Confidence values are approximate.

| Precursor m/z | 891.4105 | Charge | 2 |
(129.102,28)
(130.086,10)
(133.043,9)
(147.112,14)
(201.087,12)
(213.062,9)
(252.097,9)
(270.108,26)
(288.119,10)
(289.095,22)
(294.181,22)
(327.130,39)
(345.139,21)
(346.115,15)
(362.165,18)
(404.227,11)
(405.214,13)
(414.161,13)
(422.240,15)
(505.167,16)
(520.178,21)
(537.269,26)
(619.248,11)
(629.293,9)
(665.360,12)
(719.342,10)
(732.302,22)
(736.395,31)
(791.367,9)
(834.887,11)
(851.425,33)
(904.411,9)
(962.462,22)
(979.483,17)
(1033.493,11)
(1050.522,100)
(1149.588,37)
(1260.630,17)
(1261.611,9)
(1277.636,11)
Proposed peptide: [Acetyl]-ASSGC[Carbamidomethyl]QVAQDAKDQFK (prob. 0.99)
PTMs: acetylation on the N-terminus and carbamidomethylation on C5
Chemical formula: C73H116N22O28S
Precursor mass error: +0.8 ppm
Explained intensity: 86%
Backbone bonds with an ion: 15 of 15
From protein: ADF-H domain-containing protein (DPMN_093834, A0A9D4R1D6)
Measured neutral mass: 1780.806 Da
Order taken from the database: none
Annotation:
mz,ion
147.11,y1
294.18,y2
422.24,y3
537.27,y4
665.36,y5
736.40,y6
851.43,y7
979.48,y8
1050.52,y9
1149.59,y10
1277.64,y11
719.34,y12^2+
791.37,y14^2+
834.89,y15^2+
201.09,b2
288.12,b3
345.14,b4
505.17,b5
732.30,b7
129.10,y1-H2O
130.09,y1-NH3
404.23,y3-H2O
405.21,y3-NH3
962.46,y8-NH3
1033.49,y9-NH3
1260.63,y11-NH3
270.11,b3-H2O
327.13,b4-H2O
289.10,internal-C[Carbamidomethyl]Q
346.12,internal-GC[Carbamidomethyl]Q
133.04,Imm-C(cam)

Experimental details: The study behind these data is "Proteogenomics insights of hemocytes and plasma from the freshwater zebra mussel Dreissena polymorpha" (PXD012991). The sample derives from Dreissena polymorpha. Digestion protease: trypsin. Mass spectrometer used: Q Exactive.